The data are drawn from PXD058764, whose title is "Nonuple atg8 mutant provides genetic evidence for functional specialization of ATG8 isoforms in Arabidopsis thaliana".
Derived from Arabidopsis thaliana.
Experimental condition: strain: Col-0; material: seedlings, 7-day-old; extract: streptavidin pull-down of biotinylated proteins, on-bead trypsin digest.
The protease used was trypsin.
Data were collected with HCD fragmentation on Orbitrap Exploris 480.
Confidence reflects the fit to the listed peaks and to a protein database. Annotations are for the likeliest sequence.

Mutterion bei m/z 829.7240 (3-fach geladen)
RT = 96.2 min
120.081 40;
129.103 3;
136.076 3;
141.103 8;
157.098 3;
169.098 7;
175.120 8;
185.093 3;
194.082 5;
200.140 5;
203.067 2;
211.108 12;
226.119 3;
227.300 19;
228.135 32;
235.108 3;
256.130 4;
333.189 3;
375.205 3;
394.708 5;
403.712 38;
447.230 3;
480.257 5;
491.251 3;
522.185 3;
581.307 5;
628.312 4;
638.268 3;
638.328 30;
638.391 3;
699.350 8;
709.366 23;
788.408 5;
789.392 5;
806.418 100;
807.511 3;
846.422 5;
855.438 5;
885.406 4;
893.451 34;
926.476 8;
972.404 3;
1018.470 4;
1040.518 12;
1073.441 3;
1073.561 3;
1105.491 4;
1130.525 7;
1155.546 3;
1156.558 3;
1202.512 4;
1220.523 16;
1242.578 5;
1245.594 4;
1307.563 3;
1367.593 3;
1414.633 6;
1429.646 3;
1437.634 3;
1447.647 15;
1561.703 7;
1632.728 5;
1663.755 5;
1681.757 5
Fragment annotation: 175.120 y1 +R | 333.189 y3 +SA | 480.257 y4 +F | 581.307 y5 +T | 638.328 y6 +G | 709.366 y7 +A | 806.418 y8 +P | 403.712 y8(2+) | 893.451 y9 +S | 447.230 y9(2+) | 1040.518 y10 +F | 1155.546 y11 +D | 1242.578 y12 +S | 1414.633 y14 +GD | 1561.703 y15 +F | 1632.728 y16 +A | 885.406 y17(2+) +H | 1130.525 y21(2+) | 228.135 b2 +VQ | 375.205 b3 +F | 855.438 b7 | 926.476 b8 +A | 1245.594 b11 +FGD | 1447.647 b13 +SD | 1681.757 b15 +FS | 788.408 y8-H2O | 789.392 y8-NH3 | 394.708 y8-H2O(2+) | 211.108 b2-NH3 | 1429.646 b13-H2O | 1663.755 b15-H2O | 200.140 a2 | 141.103 internal PA-CO | 157.098 internal SP-CO | 169.098 internal PA | 185.093 internal SP | 203.067 internal DS | 226.119 internal PAG | 235.108 internal FS | 256.130 internal SPA | 491.251 internal FTLE | 120.081 imm(F) | 1156.558 y11 13C
Top hit: VQFTLEHAFGDSDFSPAGTFSAR 99%
Calculated monoisotopic mass: 2486.1503 Da; Error: -0.0 ppm; Intensity explained: 83%; Bonds covered: 17 of 22; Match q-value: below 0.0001; Precursor neutral mass: 2486.150 Da; Stretches of unproven order: V1-Q2, T4-E6, G10-D11, S21-A22